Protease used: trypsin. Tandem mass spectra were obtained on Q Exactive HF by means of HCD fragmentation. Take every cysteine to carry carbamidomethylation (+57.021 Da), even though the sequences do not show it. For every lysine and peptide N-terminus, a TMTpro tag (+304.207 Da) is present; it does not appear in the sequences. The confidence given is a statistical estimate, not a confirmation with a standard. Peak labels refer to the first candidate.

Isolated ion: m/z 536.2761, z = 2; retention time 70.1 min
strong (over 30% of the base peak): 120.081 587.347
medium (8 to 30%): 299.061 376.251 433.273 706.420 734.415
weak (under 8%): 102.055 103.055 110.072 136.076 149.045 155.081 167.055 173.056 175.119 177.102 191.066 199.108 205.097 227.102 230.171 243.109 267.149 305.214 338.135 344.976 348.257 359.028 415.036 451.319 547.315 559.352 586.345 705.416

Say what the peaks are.
m/z 191.066: y2
m/z 338.135: y3
m/z 376.251: b1
m/z 433.273: b2
m/z 587.347: b4
m/z 734.415: b5
m/z 173.056: y2-H2O
m/z 348.257: a1
m/z 559.352: a4
m/z 706.420: a5
m/z 155.081: internal GP
m/z 177.102: internal GF-CO
m/z 205.097: internal GF
m/z 120.081: F immonium
m/z 305.214: cleaved tag

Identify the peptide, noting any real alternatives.
AGPGFFGN[Deamidated] [very strong]

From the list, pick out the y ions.
y2 and y3.

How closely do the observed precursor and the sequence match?
Calc. m/z 536.2752, error +1.8 ppm.

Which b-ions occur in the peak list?
b1, b2, b4 and b5.

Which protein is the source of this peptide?
Porphobilinogen deaminase, chloroplastic (HEMC, Q43316), residues 375 to 382; it is shared, with other genes numbering 2.